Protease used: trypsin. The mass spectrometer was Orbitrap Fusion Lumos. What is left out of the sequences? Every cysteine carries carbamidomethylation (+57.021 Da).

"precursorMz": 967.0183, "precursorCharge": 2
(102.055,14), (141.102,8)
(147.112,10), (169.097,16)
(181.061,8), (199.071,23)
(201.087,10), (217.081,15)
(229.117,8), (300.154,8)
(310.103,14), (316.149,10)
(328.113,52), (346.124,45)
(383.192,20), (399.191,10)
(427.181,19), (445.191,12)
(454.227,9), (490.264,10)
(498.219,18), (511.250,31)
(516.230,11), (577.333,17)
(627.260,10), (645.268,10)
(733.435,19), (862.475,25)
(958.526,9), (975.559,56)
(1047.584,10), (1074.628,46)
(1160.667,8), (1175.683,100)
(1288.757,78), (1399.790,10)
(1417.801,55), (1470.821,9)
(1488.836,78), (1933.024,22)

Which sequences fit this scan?
1. ESEVAELTVLERPSFVK	99%

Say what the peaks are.
y1 (147.11), y5 (577.33), y6 (733.44), y7 (862.48), y8 (975.56), y9 (1074.63), y10 (1175.68), y11 (1288.76), y12 (1417.80), y13 (1488.84), b2 (217.08), b3 (346.12), b4 (445.19), b5 (516.23), b6 (645.27), y8-NH3 (958.53), y12-H2O (1399.79), y13-H2O (1470.82), b2-H2O (199.07), b3-H2O (328.11), b4-H2O (427.18), b5-H2O (498.22), b6-H2O (627.26), a1 (102.06), precursor (1933.02), internal AE (201.09), internal EV (229.12), internal EVA (300.15), internal SEV (316.15)

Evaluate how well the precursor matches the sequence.
Error in ppm: +0.8 (calculated m/z 967.0175).

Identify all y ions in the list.
y1, y5, y6, y7, y8, y9, y10, y11, y12 and y13.